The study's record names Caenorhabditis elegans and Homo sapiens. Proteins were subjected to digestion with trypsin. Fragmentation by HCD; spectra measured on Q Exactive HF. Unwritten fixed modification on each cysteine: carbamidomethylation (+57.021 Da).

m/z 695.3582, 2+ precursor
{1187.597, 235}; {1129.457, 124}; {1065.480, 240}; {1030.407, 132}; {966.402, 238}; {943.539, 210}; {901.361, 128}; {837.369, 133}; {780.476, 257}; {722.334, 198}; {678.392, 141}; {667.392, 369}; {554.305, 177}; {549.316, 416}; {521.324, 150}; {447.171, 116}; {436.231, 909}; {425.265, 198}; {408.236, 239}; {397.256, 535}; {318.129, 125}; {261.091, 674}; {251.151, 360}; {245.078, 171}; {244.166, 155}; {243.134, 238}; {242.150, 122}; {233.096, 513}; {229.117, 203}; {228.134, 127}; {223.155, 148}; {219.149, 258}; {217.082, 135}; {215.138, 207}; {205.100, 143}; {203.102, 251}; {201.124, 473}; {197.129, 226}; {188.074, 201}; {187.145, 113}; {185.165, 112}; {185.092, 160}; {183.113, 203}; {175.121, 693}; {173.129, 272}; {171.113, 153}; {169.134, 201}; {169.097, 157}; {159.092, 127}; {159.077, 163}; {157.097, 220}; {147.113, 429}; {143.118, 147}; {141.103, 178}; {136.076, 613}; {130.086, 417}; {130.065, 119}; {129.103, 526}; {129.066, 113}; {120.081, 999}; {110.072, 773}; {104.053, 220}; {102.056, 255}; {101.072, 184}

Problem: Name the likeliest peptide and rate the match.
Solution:
- TTDEYILELHR: firm, 99%

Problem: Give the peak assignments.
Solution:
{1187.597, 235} [y9]; {1129.457, 124} [?]; {1065.480, 240} [?]; {1030.407, 132} [?]; {966.402, 238} [?]; {943.539, 210} [y7]; {901.361, 128} [?]; {837.369, 133} [?]; {780.476, 257} [y6]; {722.334, 198} [?]; {678.392, 141} [?]; {667.392, 369} [y5]; {554.305, 177} [y4]; {549.316, 416} [?]; {521.324, 150} [?]; {447.171, 116} [b4]; {436.231, 909} [?]; {425.265, 198} [y3]; {408.236, 239} [y3-NH3]; {397.256, 535} [?]; {318.129, 125} [b3]; {261.091, 674} [?]; {251.151, 360} [?]; {245.078, 171} [?]; {244.166, 155} [?]; {243.134, 238} [?]; {242.150, 122} [?]; {233.096, 513} [?]; {229.117, 203} [?]; {228.134, 127} [?]; {223.155, 148} [?]; {219.149, 258} [?]; {217.082, 135} [?]; {215.138, 207} [?]; {205.100, 143} [?]; {203.102, 251} [b2]; {201.124, 473} [?]; {197.129, 226} [?]; {188.074, 201} [?]; {187.145, 113} [?]; {185.165, 112} [?]; {185.092, 160} [b2-H2O]; {183.113, 203} [?]; {175.121, 693} [y1]; {173.129, 272} [?]; {171.113, 153} [?]; {169.134, 201} [?]; {169.097, 157} [?]; {159.092, 127} [?]; {159.077, 163} [?]; {157.097, 220} [?]; {147.113, 429} [?]; {143.118, 147} [?]; {141.103, 178} [?]; {136.076, 613} [immonium Y]; {130.086, 417} [?]; {130.065, 119} [?]; {129.103, 526} [?]; {129.066, 113} [?]; {120.081, 999} [?]; {110.072, 773} [immonium H]; {104.053, 220} [?]; {102.056, 255} [immonium E]; {101.072, 184} [?]